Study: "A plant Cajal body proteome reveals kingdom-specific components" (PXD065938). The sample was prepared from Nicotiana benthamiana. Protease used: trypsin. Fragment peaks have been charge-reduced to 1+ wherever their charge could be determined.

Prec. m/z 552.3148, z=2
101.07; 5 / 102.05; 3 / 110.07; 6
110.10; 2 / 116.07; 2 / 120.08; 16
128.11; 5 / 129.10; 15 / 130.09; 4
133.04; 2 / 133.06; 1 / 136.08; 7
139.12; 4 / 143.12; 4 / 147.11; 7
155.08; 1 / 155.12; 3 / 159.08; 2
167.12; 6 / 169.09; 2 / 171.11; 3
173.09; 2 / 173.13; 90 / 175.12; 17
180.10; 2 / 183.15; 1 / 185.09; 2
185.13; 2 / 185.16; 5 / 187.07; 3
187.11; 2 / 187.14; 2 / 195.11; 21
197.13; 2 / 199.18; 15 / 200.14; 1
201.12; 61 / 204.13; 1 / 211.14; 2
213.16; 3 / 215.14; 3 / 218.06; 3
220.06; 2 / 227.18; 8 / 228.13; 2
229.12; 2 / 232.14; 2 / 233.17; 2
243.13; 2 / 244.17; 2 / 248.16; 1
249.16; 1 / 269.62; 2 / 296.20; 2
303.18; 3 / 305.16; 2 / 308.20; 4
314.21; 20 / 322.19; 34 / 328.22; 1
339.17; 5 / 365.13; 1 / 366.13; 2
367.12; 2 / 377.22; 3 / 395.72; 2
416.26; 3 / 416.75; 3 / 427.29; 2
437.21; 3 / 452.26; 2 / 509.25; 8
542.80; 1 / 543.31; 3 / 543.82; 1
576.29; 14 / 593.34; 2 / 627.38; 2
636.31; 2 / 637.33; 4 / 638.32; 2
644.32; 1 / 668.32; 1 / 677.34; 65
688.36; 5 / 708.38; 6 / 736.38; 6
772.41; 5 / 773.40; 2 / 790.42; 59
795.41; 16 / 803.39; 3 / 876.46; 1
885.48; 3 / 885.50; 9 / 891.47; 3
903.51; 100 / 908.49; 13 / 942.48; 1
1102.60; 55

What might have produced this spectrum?
TVLLTC(+57.02)IQR, 0.99

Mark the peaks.
175.12 [y1+], 303.18 [y2+], 416.26 [y3+], 576.29 [y4+], 677.34 [y5+], 339.17 [y5++], 790.42 [y6+], 395.72 [y6++], 903.51 [y7+], 452.26 [y7++], 201.12 [b2+], 314.21 [b3+], 427.29 [b4+], 772.41 [y6-H2O+], 773.40 [y6-NH3+], 885.50 [y7-H2O+], 296.20 [b3-H2O+], 173.13 [a2+], 543.31 [precursor-H2O++], 185.16 [VL-CO internal], 187.14 [LT-CO internal], 197.13 [LT-H2O internal], 199.18 [LL-CO internal], 213.16 [VL internal], 215.14 [LT internal], 227.18 [LL internal], 328.22 [LLT internal], 101.07 [immonium Q], 133.04 [immonium C(cam)]

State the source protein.
Importin-5 (LOC104238646, A0A1U7XKF3, Nicotiana sylvestris), residues 106 to 114 (not unique: other genes encoding it, 3).